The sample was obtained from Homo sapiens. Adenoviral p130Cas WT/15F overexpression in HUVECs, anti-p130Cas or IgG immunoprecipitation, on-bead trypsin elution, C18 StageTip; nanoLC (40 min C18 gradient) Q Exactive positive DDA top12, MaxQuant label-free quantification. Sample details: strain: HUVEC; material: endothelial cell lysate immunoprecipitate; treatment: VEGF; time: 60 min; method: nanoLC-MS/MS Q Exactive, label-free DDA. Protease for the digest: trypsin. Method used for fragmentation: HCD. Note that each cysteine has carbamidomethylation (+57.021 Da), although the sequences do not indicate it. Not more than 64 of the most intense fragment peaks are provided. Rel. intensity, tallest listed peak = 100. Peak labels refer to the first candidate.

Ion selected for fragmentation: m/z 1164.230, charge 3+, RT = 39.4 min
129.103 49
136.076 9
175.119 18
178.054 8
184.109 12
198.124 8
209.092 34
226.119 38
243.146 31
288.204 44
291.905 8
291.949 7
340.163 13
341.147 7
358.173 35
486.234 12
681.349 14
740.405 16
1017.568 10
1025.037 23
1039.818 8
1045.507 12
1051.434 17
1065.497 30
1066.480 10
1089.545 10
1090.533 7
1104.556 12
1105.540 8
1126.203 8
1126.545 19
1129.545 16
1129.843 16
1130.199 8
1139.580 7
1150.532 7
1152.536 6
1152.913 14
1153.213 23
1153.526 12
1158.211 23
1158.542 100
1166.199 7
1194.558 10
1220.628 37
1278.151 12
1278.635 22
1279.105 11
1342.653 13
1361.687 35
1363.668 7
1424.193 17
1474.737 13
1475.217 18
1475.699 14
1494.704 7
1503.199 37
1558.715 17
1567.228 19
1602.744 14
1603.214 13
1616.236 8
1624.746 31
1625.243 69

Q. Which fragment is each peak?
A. 136.076 imm Y, 175.119 y1, 226.119 b2-NH3, 243.146 b2, 288.204 y2, 340.163 b3-H2O, 341.147 b3-NH3, 358.173 b3, 486.234 b4, 681.349 y13^2, 1025.037 y19^2, 1051.434 b9, 1065.497 b18^2, 1089.545 y20^2, 1104.556 y11, 1129.545 b19^2, 1158.211 prec-H2O^3, 1158.542 prec-NH3^3, 1220.628 y22^2, 1278.151 y23^2, 1342.653 y24^2, 1361.687 y13, 1424.193 y25^2, 1494.704 y27-NH3^2, 1616.236 y29-NH3^2, 1624.746 y29^2, 1625.243 y29^2 13C

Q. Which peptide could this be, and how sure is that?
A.
  NKDQGTYEDYVEGLRVFDKEGNGTVMGAEIR (0.99)

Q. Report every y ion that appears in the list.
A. y1, y2, y11, y13, y19, y20, y22, y23, y24, y25 and y29.

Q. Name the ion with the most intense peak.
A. The peak at m/z 1158.542 is assigned to prec-NH3^3, which represents the whole peptide after loss of ammonia.

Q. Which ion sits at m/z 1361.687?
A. m/z 1361.687, ion y13, the last 13 residues (KEGNGTVMGAEIR), charge 1+.